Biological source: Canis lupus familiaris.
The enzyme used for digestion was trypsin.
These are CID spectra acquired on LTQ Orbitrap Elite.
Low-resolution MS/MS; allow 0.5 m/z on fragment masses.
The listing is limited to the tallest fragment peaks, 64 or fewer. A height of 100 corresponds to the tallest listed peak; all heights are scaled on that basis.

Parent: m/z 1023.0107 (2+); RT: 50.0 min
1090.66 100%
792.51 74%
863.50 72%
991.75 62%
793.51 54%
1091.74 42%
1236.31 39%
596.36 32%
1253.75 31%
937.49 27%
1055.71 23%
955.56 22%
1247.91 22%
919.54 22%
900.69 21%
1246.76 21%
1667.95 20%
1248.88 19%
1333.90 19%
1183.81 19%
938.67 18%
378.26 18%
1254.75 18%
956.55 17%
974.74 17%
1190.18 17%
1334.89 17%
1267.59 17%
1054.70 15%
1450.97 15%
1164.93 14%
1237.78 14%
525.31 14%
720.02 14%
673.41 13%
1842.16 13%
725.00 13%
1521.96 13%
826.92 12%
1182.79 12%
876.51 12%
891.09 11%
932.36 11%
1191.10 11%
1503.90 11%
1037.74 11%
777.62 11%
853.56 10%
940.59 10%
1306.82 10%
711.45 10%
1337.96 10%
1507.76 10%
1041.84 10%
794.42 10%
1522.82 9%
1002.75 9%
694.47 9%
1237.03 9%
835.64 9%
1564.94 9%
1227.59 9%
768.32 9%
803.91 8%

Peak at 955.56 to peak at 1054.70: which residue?
Measured gap 99.14 versus residue mass 99.07: a match to valine (V).

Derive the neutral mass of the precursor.
2044.007 Da, the result of (m/z minus 1.00728) times 2.

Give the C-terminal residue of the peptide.
Lysine, symbol K.

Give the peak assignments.
  378.26 y3
  525.31 y4
  596.36 y5
  694.47 b7-H2O
  792.51 y7
  863.50 y8
  937.49 b10-H2O
  938.67 b10-H2O iso1
  955.56 b10
  991.75 y9
  1054.70 b11
  1090.66 y10
  1091.74 y10 iso1
  1182.79 b12
  1246.76 y12
  1253.75 b13
  1254.75 b13 iso1
  1333.90 y13
  1334.89 y13 iso1
  1503.90 b16-NH3
  1507.76 y15
  1564.94 y16
  1667.95 b17

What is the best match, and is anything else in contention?
FVYAGSSSGVVQAPVAFC[+71.0371]GK - 0.85

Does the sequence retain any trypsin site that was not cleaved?
There are none.

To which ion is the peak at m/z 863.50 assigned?
m/z 863.50 = y8; the last 8 residues (APVAFCGK), charge 1+.

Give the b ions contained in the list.
b10, b11, b12, b13 and b17.